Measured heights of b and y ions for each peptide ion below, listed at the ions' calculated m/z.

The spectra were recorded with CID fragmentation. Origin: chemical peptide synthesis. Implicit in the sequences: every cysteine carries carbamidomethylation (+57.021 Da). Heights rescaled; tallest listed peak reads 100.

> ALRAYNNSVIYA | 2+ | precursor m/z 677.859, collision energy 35
253.118 34 y2
341.230 3 b3
366.202 14 y3
465.271 1 y4
495.262 18 b9^2
552.303 63 y5
575.330 7 b5
585.799 16 y10^2
633.336 100 b11^2
642.341 3 y11^2
689.373 3 b6
780.389 2 y7
803.416 4 b7
890.448 5 b8
989.516 60 b9
1014.489 2 y9
1102.600 98 b10

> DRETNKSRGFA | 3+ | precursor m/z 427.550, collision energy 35
272.135 7 b2
333.190 20 y6^2
372.685 3 b6^2
390.212 7 y7^2
401.178 33 b3
416.201 93 b7^2
440.735 33 y8^2
450.246 10 y4
494.252 7 b8^2
502.226 27 b4
505.257 10 y9^2
537.278 100 y5
596.297 30 b10^2
616.269 27 b5
665.373 10 y6
744.363 3 b6

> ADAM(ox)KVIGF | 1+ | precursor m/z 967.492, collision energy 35
405.144 9 b4
533.239 16 b5
563.355 5 y5
632.307 54 b6
710.391 4 y6
745.391 100 b7
781.428 23 y7
802.413 34 b8

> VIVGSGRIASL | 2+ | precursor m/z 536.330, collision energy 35
213.160 34 b2
219.134 18 y2
290.171 4 y3
312.228 12 b3
352.208 2 y7^2
369.250 5 b4
391.748 2 b8^2
403.255 4 y4
427.266 16 b9^2
430.253 70 y9^2
456.282 11 b5
470.782 39 b10^2
486.795 11 y10^2
513.303 8 b6
559.356 3 y5
616.378 17 y6
669.404 6 b7
703.410 17 y7
760.431 59 y8
782.488 13 b8
853.525 52 b9
859.500 100 y9
940.557 5 b10
972.584 2 y10

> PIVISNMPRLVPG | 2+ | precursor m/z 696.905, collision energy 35
310.213 3 b3
319.703 1 y6^2
423.297 2 b4
504.787 3 b9^2
510.329 2 b5
561.329 54 b10^2
610.863 100 b11^2
624.372 3 b6
638.398 10 y6
648.379 2 y12^2
659.389 5 b12^2
755.412 4 b7
769.439 2 y7
883.482 4 y8
970.514 7 y9
1083.598 4 y10
1121.650 3 b10
1182.666 3 y11
1220.718 51 b11

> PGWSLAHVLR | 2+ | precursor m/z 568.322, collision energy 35
175.119 14 y1
288.203 21 y2
298.187 2 y5^2
341.161 25 b3
354.729 3 y6^2
375.190 3 b7^2
387.271 25 y3
398.245 7 y7^2
424.724 4 b8^2
428.193 18 b4
481.266 2 b9^2
491.285 49 y8^2
519.796 50 y9^2
524.330 71 y4
541.277 38 b5
595.367 100 y5
612.314 24 b6
708.452 43 y6
749.373 19 b7
795.484 75 y7
848.441 21 b8
961.525 26 b9
981.563 14 y8
1038.584 11 y9

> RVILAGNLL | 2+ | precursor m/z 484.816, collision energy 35
245.186 4 y2
362.727 7 b7^2
369.261 7 b3
416.250 5 y4
419.269 100 b8^2
553.382 13 b5
600.372 5 y6
610.404 2 b6
724.446 29 b7
837.531 16 b8

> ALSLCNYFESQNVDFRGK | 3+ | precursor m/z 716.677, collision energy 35
254.156 2 y4^2
272.160 2 b3
507.304 2 y4
525.770 2 y9^2
622.331 1 y5
663.826 3 y11^2
745.357 3 y12^2
802.379 12 y13^2
882.394 47 y14^2
938.936 17 y15^2
982.452 100 y16^2

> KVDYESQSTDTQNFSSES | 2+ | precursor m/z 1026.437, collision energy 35
322.124 1 y3
343.198 4 b3
409.157 10 y4
506.261 7 b4
519.741 1 b9^2
556.225 15 y5
627.778 1 b11^2
635.304 45 b5
670.268 22 y6
691.807 2 b12^2
722.336 18 b6
748.829 7 b13^2
798.326 22 y7
822.363 32 b14^2
850.394 81 b7
865.879 28 b15^2
899.374 34 y8
909.395 32 b16^2
937.426 40 b8
973.916 100 b17^2
1014.401 11 y9
1038.474 29 b9
1115.449 22 y10
1153.501 55 b10
1202.481 54 y11
1254.548 27 b11
1330.539 12 y12
1382.607 71 b12
1417.571 39 y13
1496.650 36 b13
1546.614 7 y14
1643.718 55 b14
1709.677 4 y15
1730.750 14 b15
1817.782 1 b16
1824.704 4 y16

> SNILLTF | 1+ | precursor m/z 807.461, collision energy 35
315.166 6 b3
428.250 13 b4
493.302 8 y4
541.334 62 b5
606.386 10 y5
642.382 100 b6
720.429 1 y6

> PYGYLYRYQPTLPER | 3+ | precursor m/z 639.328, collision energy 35
261.123 4 b2
318.145 2 b3
356.703 2 y6^2
401.214 2 y3
457.232 2 b7^2
481.208 2 b4
514.298 1 y4
580.315 4 y9^2
594.292 4 b5
602.793 13 b9^2
615.346 1 y5
661.846 8 y10^2
712.399 14 y6
718.388 18 y11^2
758.385 2 b12^2
799.920 10 y12^2
828.431 100 y13^2
871.433 1 b14^2
909.962 34 y14^2
1204.579 2 b9